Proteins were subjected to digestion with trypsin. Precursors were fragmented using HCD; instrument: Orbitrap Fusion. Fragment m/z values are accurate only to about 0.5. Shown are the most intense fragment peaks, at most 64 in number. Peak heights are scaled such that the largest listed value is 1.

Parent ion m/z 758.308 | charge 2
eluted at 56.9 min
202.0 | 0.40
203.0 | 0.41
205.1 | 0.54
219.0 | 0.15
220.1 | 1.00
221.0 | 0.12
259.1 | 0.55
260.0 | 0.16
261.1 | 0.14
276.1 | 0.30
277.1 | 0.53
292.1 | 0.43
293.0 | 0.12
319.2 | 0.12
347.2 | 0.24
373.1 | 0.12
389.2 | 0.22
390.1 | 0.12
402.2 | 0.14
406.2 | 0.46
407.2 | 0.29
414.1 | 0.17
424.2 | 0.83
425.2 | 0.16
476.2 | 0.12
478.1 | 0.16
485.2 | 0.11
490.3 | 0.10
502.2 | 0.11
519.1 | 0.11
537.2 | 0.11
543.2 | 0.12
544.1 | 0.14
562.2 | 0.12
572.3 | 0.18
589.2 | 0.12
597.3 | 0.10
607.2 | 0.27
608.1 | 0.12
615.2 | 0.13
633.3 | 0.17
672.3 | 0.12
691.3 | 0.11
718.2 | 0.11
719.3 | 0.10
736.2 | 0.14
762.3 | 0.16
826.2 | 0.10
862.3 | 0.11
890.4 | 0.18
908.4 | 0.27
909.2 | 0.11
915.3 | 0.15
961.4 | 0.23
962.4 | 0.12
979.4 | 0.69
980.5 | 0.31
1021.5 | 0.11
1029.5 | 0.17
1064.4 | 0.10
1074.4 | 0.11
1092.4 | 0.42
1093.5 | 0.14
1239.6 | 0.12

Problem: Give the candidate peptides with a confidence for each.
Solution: AM[Oxidation]GAMEEGDAIFGSN (99%)

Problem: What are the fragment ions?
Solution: [(219.0, "b2+"), (220.1, "y2+"), (276.1, "b3+"), (277.1, "y3+"), (319.2, "a4+"), (347.2, "b4+"), (406.2, "y4-H2O+"), (424.2, "y4+"), (425.2, "y4+ isotope"), (478.1, "b5+"), (537.2, "y5+"), (589.2, "b6-H2O+"), (607.2, "b6+"), (608.1, "b6+ isotope"), (718.2, "b7-H2O+"), (736.2, "b7+"), (762.3, "y8-H2O+"), (908.4, "b9+"), (909.2, "b9+ isotope"), (961.4, "b10-H2O+"), (962.4, "b10-H2O+ isotope"), (979.4, "b10+"), (980.5, "b10+ isotope"), (1021.5, "y10-NH3+"), (1064.4, "a11+"), (1074.4, "b11-H2O+"), (1092.4, "b11+"), (1093.5, "b11+ isotope"), (1239.6, "b12+")]

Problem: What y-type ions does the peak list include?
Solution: y2, y3, y4 and y5.

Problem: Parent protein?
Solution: Splicing factor Cactin (CTN, F4I2J8), residues 566 to 580 (shared; other genes: 2).